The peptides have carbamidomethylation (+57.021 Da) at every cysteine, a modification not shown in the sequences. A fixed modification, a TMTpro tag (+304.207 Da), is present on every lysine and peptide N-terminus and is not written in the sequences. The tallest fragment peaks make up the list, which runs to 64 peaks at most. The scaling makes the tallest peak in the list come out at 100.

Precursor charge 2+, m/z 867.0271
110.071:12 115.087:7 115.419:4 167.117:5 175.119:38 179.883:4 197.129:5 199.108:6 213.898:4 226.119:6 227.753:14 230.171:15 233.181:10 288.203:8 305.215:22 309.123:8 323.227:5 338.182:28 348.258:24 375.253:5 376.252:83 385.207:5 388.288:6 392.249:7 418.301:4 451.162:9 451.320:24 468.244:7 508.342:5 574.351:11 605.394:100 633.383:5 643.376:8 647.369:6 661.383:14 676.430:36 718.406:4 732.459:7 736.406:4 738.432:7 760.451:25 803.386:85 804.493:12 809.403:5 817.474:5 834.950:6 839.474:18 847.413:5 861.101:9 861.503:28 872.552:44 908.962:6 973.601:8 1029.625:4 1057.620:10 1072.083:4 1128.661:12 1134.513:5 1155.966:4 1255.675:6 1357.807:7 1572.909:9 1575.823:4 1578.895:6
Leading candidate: APTSVTPVAPGK (prob. 0.99)
Mods: only the fixed ones | Elemental formula: C66[13C]14H135N15[15N]4O22 | Theoretical neutral mass: 1732.0380 Da | Error: +0.9 ppm | Bond coverage: 9 of 11 | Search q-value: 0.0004 | Neutral mass: 1732.040 Da | Order not fixed by the main ion series: P2-T3, P7-V8
Matched peaks:
110.071 12 ?
115.087 7 ?
115.419 4 ?
167.117 5 ?
175.119 38 ?
179.883 4 ?
197.129 5 internal-PV
199.108 6 internal-PT
213.898 4 ?
226.119 6 internal-APG
227.753 14 ?
230.171 15 ?
233.181 10 ?
288.203 8 ?
305.215 22 whole tag
309.123 8 ?
323.227 5 ?
338.182 28 ?
348.258 24 a1
375.253 5 ?
376.252 83 b1
385.207 5 internal-PTSV
388.288 6 ?
392.249 7 ?
418.301 4 ?
451.162 9 ?
451.320 24 y1
468.244 7 ?
508.342 5 y2
574.351 11 b3
605.394 100 y3
633.383 5 ?
643.376 8 b4-H2O
647.369 6 ?
661.383 14 b4
676.430 36 y4
718.406 4 ?
732.459 7 a5
736.406 4 ?
738.432 7 ?
760.451 25 b5
803.386 85 ?
804.493 12 ?
809.403 5 ?
817.474 5 ?
834.950 6 ?
839.474 18 ?
847.413 5 ?
861.101 9 ?
861.503 28 b6
872.552 44 y6
908.962 6 ?
973.601 8 y7
1029.625 4 a8
1057.620 10 b8
1072.083 4 ?
1128.661 12 b9
1134.513 5 ?
1155.966 4 ?
1255.675 6 ?
1357.807 7 y11
1572.909 9 ?
1575.823 4 ?
1578.895 6 ?

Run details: The sample originates from Homo sapiens. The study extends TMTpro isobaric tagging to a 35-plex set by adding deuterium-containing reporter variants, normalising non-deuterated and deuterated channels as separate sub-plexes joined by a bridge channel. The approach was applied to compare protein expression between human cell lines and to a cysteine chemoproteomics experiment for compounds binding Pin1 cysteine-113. Sample conditions: material: cells. The proteins underwent trypsin digestion. Fragmentation: HCD.